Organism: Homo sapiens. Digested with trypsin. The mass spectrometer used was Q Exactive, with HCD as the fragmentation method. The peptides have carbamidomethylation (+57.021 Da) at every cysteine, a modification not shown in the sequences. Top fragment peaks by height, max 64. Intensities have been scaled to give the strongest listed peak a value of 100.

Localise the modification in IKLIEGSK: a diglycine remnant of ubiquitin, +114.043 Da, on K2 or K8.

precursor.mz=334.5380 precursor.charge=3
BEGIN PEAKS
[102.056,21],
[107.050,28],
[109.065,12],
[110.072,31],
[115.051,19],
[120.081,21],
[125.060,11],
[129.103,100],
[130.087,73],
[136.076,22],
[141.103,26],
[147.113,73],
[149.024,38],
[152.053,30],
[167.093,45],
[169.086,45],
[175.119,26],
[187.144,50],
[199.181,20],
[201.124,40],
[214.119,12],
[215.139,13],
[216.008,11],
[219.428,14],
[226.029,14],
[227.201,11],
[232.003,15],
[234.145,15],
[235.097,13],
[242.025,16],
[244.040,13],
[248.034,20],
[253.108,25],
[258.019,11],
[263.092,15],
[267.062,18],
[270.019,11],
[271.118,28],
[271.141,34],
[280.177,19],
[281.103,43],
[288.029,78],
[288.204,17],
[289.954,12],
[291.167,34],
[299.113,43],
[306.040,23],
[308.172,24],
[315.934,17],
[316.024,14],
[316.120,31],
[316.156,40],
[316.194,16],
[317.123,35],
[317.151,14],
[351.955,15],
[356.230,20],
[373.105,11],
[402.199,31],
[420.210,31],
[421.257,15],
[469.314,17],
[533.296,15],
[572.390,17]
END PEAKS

The signal assigned to y1 at 147.113, y3 at 291.167 and y4 at 420.210 is compatible with K2 and not with K8. The answer is K2, corresponding to IK[GG]LIEGSK.

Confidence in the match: 99%
Peak annotations: 102.056 (Imm-E) | 129.103 (y1-H2O) | 130.087 (y1-NH3) | 147.113 (y1) | 234.145 (y2) | 291.167 (y3) | 356.230 (b2) | 402.199 (y4-H2O) | 420.210 (y4) | 469.314 (b3) | 533.296 (y5)